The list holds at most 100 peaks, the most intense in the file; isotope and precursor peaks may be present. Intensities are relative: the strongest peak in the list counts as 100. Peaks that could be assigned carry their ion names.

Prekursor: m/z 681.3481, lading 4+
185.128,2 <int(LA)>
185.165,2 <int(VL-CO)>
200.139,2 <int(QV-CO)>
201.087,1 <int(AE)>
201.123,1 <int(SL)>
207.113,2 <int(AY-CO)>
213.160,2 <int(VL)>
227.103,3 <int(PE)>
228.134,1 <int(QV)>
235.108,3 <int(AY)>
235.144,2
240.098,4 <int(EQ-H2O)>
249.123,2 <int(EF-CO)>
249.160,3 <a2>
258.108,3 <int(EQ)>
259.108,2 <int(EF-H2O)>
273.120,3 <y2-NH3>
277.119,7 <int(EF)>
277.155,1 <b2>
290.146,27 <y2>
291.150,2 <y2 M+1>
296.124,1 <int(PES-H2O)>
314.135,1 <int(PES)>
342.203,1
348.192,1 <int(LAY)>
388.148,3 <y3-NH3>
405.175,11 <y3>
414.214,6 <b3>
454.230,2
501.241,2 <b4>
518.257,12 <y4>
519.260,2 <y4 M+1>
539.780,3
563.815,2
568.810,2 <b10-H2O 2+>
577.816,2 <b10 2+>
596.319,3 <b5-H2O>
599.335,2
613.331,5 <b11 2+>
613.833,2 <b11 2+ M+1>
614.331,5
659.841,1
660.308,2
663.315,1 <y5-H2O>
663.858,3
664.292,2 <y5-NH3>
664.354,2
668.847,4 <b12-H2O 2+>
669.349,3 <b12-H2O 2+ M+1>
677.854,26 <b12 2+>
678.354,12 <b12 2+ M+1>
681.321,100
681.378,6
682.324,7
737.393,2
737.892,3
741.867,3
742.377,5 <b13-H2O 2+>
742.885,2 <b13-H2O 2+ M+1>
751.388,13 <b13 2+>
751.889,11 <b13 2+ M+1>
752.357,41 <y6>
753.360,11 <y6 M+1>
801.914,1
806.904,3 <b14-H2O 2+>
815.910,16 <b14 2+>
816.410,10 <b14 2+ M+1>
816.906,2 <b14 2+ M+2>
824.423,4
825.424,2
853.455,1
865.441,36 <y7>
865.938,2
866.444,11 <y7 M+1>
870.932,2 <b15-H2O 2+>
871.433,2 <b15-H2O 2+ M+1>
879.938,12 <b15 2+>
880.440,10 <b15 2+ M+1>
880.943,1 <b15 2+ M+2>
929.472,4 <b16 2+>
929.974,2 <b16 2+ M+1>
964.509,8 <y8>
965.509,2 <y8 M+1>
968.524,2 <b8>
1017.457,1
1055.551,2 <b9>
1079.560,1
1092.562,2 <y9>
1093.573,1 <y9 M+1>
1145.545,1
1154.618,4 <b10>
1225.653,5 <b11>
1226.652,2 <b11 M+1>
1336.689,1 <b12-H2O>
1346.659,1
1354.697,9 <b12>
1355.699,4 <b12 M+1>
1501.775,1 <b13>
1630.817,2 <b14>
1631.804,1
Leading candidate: LYHSLKPESVAEFEQVLAYLDDR
Confidence: very strong
Alternatives: -
PTMs: none
Formula: C124H188N30O39
Matched intensity: 72%
Cleavages seen: 16 of 22
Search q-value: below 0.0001
From protein: Histidine--tRNA ligase (hisS, Q8KFT6)
Protein's organism: Chlorobaculum tepidum
Stretches of unproven order: L1-Y2, L5-E8, A18-Y19, D22-R23

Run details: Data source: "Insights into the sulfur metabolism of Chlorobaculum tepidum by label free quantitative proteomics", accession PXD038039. Sample from Chlorobaculum tepidum TLS. The sample: material: whole cell lysate; time: 40 hours post incubation. enzyme=trypsin. Precursor fragmentation: HCD.